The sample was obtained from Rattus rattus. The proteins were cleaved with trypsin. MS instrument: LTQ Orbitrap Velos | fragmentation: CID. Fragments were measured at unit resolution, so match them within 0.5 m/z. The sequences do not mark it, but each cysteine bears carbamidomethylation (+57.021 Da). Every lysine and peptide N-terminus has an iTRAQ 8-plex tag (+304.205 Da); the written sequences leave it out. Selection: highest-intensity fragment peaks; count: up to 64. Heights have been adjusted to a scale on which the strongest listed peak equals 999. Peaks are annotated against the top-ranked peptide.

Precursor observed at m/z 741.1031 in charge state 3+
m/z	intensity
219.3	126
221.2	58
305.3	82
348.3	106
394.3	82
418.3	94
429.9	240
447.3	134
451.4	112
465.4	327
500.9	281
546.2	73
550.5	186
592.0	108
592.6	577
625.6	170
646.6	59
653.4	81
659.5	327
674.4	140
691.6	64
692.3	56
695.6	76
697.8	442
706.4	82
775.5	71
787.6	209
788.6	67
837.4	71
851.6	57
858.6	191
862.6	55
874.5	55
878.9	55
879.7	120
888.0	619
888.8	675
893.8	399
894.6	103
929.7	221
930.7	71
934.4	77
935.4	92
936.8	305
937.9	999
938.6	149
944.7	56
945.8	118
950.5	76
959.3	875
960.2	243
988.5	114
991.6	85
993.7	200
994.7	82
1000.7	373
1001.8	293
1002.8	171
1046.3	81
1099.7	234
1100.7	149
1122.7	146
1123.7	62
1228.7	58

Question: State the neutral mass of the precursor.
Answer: 2220.287 Da, the result of (m/z minus 1.00728) times 3.

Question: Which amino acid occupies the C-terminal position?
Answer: L/I, that is, leucine or isoleucine.

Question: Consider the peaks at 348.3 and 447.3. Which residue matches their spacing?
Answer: Gap of 99.0 observed, consistent with residue mass 99.1 for valine (V).

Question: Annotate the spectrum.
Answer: 348.3 [y3], 394.3 [b4²⁺], 418.3 [b1], 429.9 [b5²⁺], 447.3 [y4], 465.4 [b6²⁺], 500.9 [b7²⁺], 550.5 [b8²⁺], 646.6 [a3], 674.4 [b3], 787.6 [b4], 788.6 [b4 M+1], 858.6 [b5], 862.6 [y5-NH3], 879.7 [y5 or b11-NH3²⁺], 888.0 [b11²⁺], 893.8 [y14-H2O²⁺], 929.7 [b6], 930.7 [b6 M+1], 937.9 [b12²⁺], 988.5 [b13²⁺], 993.7 [y6], 994.7 [y6 M+1], 1000.7 [b7], 1001.8 [b7 M+1], 1099.7 [b8], 1100.7 [b8 M+1], 1122.7 [y7], 1123.7 [y7 M+1], 1228.7 [b9]

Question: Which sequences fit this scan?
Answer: LQQIAAAVENKVTDL - firm

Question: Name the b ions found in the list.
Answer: b1, b3, b4, b5, b6, b7, b8, b9, b11, b12 and b13.

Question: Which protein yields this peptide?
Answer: Plexin-B1 (Plxnb1, D3ZDX5, Rattus norvegicus), residues 2107 to 2121.